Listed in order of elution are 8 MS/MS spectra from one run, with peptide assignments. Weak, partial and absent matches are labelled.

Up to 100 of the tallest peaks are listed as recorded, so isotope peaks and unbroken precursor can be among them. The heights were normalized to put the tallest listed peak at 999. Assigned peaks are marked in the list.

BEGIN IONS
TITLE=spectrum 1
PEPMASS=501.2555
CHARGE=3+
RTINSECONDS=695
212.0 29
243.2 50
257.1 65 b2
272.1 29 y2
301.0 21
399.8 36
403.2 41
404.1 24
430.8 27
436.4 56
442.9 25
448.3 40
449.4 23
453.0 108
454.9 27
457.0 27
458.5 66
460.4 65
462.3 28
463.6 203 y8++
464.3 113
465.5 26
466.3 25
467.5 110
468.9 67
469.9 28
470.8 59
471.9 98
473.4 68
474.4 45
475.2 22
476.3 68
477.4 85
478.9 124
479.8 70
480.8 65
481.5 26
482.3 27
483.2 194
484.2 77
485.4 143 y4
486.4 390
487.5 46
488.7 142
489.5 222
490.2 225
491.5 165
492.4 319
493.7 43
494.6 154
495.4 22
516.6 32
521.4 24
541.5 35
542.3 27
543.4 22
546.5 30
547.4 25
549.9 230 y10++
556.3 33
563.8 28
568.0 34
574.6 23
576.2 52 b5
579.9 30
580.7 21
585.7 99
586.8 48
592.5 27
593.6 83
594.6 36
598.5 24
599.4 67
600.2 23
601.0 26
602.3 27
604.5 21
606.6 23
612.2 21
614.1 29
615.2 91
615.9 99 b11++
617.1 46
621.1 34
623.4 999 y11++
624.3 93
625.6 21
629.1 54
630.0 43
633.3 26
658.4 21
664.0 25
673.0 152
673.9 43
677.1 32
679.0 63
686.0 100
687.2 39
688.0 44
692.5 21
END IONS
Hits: {"(+57.02)-AQFGDKPSEGRPR": 0.70}

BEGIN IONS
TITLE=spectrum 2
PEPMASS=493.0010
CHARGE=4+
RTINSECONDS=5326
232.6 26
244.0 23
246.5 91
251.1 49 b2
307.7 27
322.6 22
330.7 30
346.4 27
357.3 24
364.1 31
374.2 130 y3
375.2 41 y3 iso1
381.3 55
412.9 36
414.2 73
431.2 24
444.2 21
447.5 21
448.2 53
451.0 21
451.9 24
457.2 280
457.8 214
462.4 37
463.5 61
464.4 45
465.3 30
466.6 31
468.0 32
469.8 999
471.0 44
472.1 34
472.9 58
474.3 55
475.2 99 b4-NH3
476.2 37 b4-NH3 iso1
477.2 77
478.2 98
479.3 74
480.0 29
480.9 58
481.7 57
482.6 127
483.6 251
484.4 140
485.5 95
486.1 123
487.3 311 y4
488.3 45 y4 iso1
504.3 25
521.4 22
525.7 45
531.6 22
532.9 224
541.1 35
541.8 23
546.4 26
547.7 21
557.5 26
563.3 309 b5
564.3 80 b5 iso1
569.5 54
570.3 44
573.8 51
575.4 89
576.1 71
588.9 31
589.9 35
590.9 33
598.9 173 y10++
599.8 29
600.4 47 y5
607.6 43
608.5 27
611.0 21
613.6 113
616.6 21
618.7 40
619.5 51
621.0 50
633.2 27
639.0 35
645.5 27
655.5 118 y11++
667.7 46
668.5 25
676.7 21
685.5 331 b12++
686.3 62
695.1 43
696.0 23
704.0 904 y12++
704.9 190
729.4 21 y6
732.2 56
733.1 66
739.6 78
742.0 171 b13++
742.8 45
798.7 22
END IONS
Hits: {"HLLQAPLDDAQEILQAR, carrying a calcium ion in place of two protons (+37.947 Da) at an undetermined site": 0.90}

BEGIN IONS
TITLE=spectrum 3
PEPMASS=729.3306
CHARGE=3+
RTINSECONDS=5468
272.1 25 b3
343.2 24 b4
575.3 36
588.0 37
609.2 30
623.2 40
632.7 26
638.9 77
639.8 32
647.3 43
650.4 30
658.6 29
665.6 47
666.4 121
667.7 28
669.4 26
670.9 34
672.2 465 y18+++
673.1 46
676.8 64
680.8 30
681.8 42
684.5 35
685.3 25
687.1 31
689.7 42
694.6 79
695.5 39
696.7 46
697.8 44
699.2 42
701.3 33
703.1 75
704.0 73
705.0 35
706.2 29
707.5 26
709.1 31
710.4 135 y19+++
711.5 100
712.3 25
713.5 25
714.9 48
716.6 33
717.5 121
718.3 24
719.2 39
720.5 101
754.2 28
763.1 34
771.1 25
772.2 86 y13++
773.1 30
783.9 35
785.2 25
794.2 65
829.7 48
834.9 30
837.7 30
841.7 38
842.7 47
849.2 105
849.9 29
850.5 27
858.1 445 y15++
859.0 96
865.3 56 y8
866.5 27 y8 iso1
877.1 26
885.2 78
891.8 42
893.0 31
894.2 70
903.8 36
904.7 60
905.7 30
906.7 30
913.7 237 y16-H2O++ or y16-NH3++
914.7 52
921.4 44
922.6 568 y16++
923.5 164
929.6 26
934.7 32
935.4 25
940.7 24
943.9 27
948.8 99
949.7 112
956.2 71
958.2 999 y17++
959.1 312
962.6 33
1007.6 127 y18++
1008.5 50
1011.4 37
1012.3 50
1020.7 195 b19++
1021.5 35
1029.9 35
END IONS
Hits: {"GDVAEGDLIEHFSQFGAVEK and a potassium ion in place of a proton (+37.956 Da), position not fixed by the fragments": 0.90}

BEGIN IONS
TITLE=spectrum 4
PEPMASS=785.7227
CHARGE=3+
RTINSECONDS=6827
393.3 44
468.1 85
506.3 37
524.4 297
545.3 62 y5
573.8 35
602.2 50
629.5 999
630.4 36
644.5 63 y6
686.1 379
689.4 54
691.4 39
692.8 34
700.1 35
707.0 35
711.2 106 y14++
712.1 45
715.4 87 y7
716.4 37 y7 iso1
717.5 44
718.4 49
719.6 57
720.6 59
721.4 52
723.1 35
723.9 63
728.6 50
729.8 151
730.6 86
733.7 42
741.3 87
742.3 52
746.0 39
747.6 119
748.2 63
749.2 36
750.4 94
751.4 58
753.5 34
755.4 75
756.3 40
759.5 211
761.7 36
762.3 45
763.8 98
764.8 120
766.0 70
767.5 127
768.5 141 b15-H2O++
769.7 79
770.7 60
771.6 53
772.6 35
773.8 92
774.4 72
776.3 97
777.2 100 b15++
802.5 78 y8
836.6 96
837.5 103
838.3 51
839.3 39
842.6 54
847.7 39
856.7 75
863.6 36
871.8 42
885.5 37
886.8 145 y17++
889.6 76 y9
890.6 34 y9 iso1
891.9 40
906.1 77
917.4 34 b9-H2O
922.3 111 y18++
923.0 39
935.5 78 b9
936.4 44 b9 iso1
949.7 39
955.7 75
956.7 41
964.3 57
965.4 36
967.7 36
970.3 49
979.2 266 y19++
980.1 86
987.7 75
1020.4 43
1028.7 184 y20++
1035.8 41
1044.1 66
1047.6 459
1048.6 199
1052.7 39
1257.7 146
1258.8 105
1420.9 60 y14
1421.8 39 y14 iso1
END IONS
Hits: {"DALVNAVVDPLSAYSSAVSSVPR plus a calcium ion in place of two protons (+37.947 Da), site not determined": 0.90}

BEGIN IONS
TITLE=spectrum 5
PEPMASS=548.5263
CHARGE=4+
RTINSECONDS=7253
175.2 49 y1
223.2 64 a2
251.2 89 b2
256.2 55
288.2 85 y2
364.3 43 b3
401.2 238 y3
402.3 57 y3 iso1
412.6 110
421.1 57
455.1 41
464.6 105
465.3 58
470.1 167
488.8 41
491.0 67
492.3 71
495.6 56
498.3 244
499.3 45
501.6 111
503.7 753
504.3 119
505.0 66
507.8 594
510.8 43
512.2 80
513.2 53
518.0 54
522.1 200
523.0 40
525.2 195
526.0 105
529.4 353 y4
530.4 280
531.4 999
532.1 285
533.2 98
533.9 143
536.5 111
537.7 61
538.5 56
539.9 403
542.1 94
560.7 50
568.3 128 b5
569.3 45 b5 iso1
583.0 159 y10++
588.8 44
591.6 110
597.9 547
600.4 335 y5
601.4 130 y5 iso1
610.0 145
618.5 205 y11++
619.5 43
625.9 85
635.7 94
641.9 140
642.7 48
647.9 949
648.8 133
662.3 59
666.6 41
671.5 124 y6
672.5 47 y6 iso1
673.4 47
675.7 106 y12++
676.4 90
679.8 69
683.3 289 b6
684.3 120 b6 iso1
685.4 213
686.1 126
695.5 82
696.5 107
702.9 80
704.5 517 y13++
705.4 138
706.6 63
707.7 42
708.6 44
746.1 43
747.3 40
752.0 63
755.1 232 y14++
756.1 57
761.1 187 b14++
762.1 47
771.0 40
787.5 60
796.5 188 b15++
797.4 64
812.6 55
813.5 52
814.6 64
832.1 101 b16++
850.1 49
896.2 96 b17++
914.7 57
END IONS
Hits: {"HILGFDTGDAVLNEAAQILR and a calcium ion in place of two protons (+37.947 Da), position not fixed by the fragments": 0.90}

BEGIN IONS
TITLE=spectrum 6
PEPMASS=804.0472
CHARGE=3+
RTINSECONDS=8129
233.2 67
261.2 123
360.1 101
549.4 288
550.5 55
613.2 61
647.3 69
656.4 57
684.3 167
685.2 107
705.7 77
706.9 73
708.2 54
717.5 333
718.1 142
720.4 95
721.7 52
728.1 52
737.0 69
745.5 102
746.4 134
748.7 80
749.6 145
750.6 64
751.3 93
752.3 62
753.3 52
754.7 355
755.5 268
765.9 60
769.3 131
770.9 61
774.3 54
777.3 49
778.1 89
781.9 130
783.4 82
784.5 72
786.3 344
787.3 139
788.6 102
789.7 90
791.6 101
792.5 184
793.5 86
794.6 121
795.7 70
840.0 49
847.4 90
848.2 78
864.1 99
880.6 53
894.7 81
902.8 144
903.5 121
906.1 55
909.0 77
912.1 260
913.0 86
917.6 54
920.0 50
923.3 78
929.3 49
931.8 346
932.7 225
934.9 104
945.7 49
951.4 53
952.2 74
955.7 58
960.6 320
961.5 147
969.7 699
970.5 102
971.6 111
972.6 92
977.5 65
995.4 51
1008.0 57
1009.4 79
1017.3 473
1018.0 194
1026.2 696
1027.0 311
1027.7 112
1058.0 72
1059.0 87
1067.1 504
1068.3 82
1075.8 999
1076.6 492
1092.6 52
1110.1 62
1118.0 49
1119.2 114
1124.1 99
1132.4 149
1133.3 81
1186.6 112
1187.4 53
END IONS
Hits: no reliable match

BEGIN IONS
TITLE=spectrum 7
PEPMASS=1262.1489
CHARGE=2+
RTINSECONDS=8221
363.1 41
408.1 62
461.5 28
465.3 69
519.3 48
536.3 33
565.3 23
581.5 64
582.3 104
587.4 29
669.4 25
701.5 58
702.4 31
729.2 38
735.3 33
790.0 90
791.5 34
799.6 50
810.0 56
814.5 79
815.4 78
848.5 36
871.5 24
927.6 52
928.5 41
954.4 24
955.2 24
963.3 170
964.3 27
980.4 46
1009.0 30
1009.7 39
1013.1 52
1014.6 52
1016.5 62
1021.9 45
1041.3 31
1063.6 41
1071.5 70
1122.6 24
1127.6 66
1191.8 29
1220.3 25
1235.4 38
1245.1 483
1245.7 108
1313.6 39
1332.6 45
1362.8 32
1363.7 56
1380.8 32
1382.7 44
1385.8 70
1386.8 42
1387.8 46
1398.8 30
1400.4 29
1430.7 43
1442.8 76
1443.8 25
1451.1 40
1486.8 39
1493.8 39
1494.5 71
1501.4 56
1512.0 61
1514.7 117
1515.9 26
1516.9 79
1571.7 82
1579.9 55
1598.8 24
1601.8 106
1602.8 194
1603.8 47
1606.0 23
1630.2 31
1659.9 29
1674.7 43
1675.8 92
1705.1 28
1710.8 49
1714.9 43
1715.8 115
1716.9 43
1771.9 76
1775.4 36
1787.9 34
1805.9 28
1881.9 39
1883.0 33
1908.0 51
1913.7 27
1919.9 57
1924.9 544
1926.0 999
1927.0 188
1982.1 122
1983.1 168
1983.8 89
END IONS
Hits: unidentified

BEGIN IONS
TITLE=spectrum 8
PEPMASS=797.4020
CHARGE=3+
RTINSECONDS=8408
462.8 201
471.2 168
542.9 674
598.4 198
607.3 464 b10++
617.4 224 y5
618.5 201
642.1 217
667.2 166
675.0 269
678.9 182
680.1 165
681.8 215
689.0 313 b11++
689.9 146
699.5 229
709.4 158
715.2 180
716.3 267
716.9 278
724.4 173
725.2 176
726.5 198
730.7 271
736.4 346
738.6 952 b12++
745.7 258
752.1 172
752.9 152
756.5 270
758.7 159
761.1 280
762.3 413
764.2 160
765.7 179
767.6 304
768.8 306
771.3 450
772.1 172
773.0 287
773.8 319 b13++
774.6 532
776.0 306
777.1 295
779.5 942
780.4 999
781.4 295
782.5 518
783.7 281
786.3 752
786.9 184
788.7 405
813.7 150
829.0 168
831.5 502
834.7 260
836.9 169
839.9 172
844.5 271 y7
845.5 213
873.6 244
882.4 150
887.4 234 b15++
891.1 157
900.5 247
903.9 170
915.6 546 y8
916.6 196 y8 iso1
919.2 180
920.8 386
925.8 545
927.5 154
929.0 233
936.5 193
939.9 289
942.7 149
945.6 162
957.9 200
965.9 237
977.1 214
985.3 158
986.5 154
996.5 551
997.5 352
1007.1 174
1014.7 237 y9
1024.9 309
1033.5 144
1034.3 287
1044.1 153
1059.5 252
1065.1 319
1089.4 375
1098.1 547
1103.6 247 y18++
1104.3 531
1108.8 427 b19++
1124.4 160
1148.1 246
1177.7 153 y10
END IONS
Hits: {"LAYLLQQTDEYVANLTELVR plus a calcium ion in place of two protons (+37.947 Da), site not determined": 0.40}

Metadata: Source species: Rattus norvegicus. Experimental condition: strain: A10 (ATCC CRL-1476); material: aortic vascular smooth muscle cells; medium: high glucose DMEM with 10% fetal bovine serum; treatment: rabbit serum control pull-down; extract: immunoprecipitate eluate. enzyme=trypsin. The fragmentation method was CID, and the measurements were made on LTQ Orbitrap Elite. Fragments were measured at unit resolution, so match them within 0.5 m/z.